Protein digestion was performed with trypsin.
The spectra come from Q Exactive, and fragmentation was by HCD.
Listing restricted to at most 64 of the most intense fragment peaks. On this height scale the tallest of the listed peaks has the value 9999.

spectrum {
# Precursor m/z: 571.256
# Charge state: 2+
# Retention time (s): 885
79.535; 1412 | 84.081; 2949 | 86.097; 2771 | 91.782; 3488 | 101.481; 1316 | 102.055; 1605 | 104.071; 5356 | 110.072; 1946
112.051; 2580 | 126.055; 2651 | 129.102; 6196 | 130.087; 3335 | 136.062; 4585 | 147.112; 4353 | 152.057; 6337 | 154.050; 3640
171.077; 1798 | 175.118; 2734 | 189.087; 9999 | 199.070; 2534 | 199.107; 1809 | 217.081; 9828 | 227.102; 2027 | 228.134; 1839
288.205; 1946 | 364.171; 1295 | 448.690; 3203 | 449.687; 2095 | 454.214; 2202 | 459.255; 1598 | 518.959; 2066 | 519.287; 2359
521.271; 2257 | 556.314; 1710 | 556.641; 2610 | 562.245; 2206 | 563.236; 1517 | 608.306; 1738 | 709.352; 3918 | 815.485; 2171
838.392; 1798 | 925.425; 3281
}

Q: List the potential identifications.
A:
  SESETSTMAAK	99%

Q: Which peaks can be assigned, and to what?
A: 189.087 is a2, 217.081 is b2, 129.102 is y1-18, 147.112 is y1, 709.352 is y7, 130.087 is y1-17, 925.425 is y9, 84.081 is immonium K-17, 199.070 is b2-18, 521.271 is y5, 562.245 is precursor-18^2, 454.214 is y9-18^2, 838.392 is y8, 608.306 is y6, 102.055 is immonium E

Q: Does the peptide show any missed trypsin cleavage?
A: No site was missed.

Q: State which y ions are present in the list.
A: y1, y5, y6, y7, y8 and y9.

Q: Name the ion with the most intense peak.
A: m/z 189.087 is assigned as a2, that is, the first 2 residues (SE), charge 1+, minus CO.

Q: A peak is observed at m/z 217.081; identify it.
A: The ion b2 gives the peak at m/z 217.081; it corresponds to the first 2 residues (SE), charge 1+.